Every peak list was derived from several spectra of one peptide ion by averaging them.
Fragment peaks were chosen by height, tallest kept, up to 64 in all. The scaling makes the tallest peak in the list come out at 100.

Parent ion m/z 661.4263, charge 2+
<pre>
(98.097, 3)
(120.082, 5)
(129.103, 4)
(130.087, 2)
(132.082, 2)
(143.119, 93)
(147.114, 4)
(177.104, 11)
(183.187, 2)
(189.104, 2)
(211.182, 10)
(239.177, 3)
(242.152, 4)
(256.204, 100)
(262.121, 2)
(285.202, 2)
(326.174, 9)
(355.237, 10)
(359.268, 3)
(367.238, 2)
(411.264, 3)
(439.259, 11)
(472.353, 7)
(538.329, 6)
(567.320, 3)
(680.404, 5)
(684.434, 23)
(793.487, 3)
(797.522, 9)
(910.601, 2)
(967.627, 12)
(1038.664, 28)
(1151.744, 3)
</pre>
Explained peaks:
- 129.103: y1-H2O+
- 130.087: y1-NH3+
- 143.119: a1+
- 147.114: y1+
- 242.152: internal IAG
- 256.204: a2+
- 326.174: internal LPD
- 355.237: b3+
- 359.268: y3+
- 439.259: internal ILPD
- 472.353: y4+
- 538.329: internal PDLLV
- 684.434: y6+
- 797.522: y7+
- 910.601: y8+
- 967.627: y9+
- 1038.664: y10+
- 1151.744: y11+
Peptide: [Carbamidomethyl]-LIAGILPDLLVK (confidence 99%)
Mods: carbamidomethylation on the N-terminus; Formula: C63H112N14O16; Theoretical neutral mass: 1320.8381 Da; Intensity explained: 85%; Backbone bonds with an ion: 9 of 11

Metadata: The sample is from Escherichia coli. Fragmentation was carried out by HCD.